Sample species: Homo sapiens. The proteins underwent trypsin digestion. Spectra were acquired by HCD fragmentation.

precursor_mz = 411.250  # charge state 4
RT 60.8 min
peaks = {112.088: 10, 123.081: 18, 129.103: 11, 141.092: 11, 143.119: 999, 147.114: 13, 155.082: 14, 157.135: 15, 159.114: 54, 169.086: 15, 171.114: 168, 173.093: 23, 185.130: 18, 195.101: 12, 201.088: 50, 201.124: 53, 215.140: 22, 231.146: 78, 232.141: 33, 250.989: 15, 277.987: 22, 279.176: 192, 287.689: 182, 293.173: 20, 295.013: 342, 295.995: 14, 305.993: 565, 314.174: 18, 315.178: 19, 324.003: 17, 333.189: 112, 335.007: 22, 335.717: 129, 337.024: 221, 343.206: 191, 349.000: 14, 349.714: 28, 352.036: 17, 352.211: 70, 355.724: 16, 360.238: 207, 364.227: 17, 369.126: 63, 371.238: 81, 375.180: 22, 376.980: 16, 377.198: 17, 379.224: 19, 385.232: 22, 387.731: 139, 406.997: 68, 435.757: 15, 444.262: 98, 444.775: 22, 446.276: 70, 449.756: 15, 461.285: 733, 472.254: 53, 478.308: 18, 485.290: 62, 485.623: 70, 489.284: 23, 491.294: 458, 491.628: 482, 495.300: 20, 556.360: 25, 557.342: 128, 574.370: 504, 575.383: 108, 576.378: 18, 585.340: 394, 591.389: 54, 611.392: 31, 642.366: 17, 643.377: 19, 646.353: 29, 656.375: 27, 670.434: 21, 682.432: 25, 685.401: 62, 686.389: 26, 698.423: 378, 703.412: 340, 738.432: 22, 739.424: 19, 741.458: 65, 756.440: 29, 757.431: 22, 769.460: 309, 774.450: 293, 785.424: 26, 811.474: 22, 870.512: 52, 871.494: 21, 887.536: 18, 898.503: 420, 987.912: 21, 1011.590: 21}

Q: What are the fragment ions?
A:
m/z 147.114: y1 +K
m/z 360.238: y3 +GR
m/z 461.285: y4 +T
m/z 231.146: y4²⁺
m/z 574.370: y5 +L
m/z 287.689: y5²⁺
m/z 703.412: y6 +E
m/z 352.211: y6²⁺
m/z 774.450: y7 +A
m/z 387.731: y7²⁺
m/z 887.536: y8 +L
m/z 491.294: y13³⁺
m/z 171.114: b2 +GL
m/z 642.366: b6
m/z 129.103: y1-H2O
m/z 444.262: y4-NH3
m/z 556.360: y5-H2O
m/z 557.342: y5-NH3
m/z 279.176: y5-NH3²⁺
m/z 685.401: y6-H2O
m/z 686.389: y6-NH3
m/z 756.440: y7-H2O
m/z 757.431: y7-NH3
m/z 870.512: y8-NH3
m/z 435.757: y8-NH3²⁺
m/z 143.119: a2
m/z 406.997: prec-NH3⁴⁺
m/z 157.135: LA-CO internal
m/z 173.093: AE-CO internal
m/z 185.130: LA internal
m/z 201.088: AE internal
m/z 201.124: LS internal
m/z 215.140: LT internal
m/z 314.174: LAE internal
m/z 315.178: TGR internal
m/z 472.254: SVRE internal
m/z 112.088: Imm-R-NH3
m/z 491.628: y13³⁺ 13C

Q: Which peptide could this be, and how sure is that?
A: GLSVREILAELTGRK
Conf.: 0.99
Could also be: none in contention

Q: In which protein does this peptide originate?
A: Pyruvate dehydrogenase E1 component subunit alpha, somatic form, mitochondrial (PDHA1, P08559), residues 128 to 142.